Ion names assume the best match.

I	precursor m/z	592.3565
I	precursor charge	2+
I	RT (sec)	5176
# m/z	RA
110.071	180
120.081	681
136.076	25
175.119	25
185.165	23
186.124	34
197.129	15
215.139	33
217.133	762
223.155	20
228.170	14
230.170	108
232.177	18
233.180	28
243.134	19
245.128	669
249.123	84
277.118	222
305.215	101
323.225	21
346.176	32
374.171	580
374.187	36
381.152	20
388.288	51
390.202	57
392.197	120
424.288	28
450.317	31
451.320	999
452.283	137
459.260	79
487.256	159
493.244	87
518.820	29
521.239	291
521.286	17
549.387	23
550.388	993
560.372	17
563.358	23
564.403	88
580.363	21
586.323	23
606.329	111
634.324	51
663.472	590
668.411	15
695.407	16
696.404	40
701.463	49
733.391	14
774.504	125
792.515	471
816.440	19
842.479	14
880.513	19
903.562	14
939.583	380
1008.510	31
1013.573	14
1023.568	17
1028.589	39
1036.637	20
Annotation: 451.320 (y1), 550.388 (y2), 663.472 (y3), 792.515 (y4), 939.583 (y5), 1036.637 (y6), 518.820 (y6²⁺), 245.128 (b2), 392.197 (b3), 521.239 (b4), 634.324 (b5), 733.391 (b6), 774.504 (y4-H2O), 374.187 (b3-H2O), 217.133 (a2), 493.244 (a4), 606.329 (a5), 215.139 (int EL-CO), 243.134 (int EL), 249.123 (int FE-CO), 277.118 (int FE), 374.171 (int PFE), 390.202 (int FEL), 487.256 (int PFEL), 586.323 (int PFELV), 120.081 (imm F), 305.215 (tag ion)
Call: FPFELVK[+304.2071], moderate, 80% / FPFEIVK[+304.2071], very weak, 20%
Leucine and isoleucine cannot be told apart here.
Measured neutral mass: 1182.698 Da

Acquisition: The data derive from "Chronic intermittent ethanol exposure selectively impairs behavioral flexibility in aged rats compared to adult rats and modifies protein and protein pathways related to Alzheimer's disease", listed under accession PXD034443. Organism: Rattus norvegicus. Experimental condition: material: hippocampus; time: young adult (8 weeks old at start); tmt mix: ethanol gavage and water gavage rats; fraction: 7. For digestion, trypsin was used. Data were collected on Q Exactive HF.